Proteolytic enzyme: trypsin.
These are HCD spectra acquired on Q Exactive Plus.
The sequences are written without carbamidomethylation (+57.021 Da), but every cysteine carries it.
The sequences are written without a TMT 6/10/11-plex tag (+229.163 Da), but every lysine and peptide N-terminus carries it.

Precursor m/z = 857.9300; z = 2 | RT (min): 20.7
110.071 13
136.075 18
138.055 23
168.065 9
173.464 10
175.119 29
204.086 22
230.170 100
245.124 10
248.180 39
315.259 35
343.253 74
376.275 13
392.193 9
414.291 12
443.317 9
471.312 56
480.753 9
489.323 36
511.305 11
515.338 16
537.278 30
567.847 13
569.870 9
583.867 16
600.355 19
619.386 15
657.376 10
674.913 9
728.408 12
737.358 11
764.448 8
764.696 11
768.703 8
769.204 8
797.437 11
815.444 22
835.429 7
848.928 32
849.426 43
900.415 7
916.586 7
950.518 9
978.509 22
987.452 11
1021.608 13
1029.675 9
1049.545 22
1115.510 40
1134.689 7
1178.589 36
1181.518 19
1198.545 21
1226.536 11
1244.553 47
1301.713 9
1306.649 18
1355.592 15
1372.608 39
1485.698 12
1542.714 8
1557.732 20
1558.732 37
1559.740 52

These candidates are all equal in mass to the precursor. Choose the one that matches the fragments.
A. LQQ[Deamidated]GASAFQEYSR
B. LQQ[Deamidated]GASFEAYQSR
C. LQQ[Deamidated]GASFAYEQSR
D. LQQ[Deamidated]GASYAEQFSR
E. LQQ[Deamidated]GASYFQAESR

D - LQQ[Deamidated]GASYAEQFSR.

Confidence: 99%
Assigned peaks: 230.17 -> tag ion, 343.25 -> b1, 471.31 -> b2, 1244.55 -> y11, 849.43 -> parent-NH3++, 1115.51 -> y10, 1372.61 -> y12, 1178.59 -> b9, 315.26 -> a1, 848.93 -> parent-H2O++, 537.28 -> y4, 175.12 -> y1, 815.44 -> b6, 978.51 -> b7, 1049.55 -> b8, 600.36 -> b3, 136.08 -> imm. Y, 1306.65 -> b10, 1355.59 -> y12-NH3, 728.41 -> b5, 737.36 -> y6, 1226.54 -> y11-H2O, 797.44 -> b6-H2O, 987.45 -> y8, 657.38 -> b4, 245.12 -> y2-NH3, 392.19 -> y3-NH3, 443.32 -> a2, 950.52 -> a7, 900.42 -> y7